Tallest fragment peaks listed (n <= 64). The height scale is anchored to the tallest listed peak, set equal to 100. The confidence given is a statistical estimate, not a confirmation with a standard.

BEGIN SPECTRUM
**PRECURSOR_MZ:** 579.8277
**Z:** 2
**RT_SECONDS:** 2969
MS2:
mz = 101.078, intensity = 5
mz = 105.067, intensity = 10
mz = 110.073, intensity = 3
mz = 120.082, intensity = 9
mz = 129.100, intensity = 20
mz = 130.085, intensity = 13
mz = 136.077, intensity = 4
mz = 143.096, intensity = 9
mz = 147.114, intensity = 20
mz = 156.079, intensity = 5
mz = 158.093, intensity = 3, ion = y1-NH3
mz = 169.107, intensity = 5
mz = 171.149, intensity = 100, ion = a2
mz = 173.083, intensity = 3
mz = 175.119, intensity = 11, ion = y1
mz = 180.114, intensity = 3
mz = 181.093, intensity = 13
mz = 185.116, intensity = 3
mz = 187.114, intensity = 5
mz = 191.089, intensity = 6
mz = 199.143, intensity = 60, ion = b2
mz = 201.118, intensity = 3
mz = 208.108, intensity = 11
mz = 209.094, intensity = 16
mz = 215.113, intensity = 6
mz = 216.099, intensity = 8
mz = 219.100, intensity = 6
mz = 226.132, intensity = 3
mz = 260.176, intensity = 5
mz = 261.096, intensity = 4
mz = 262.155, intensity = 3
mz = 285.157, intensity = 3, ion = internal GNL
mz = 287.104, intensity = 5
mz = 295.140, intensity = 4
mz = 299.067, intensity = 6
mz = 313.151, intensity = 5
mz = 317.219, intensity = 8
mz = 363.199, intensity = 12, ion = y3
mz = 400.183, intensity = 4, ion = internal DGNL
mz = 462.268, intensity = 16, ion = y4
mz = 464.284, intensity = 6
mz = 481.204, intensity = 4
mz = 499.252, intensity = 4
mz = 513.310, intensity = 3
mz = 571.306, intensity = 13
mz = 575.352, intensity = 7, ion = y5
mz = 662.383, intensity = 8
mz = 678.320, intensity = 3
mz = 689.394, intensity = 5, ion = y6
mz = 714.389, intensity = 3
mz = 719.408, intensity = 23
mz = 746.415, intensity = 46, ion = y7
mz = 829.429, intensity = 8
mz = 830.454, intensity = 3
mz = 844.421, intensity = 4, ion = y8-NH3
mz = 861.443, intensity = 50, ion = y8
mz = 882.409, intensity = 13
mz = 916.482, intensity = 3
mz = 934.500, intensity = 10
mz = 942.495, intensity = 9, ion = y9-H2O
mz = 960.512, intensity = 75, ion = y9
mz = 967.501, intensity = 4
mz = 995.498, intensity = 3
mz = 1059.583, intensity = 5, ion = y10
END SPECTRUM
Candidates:
1) VVVDGNLVTSR (99%)
Chemical formula: C49H87N15O17; Theoretical neutral mass: 1157.6404 Da; Matched intensity: 54%; Bonds covered: 9 of 10; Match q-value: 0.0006

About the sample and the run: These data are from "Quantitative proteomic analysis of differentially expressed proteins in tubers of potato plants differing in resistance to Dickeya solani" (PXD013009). The specimen is from Solanum tuberosum. Sample conditions: material: tuber tissue. The protease here was trypsin. Data were collected on Q Exactive.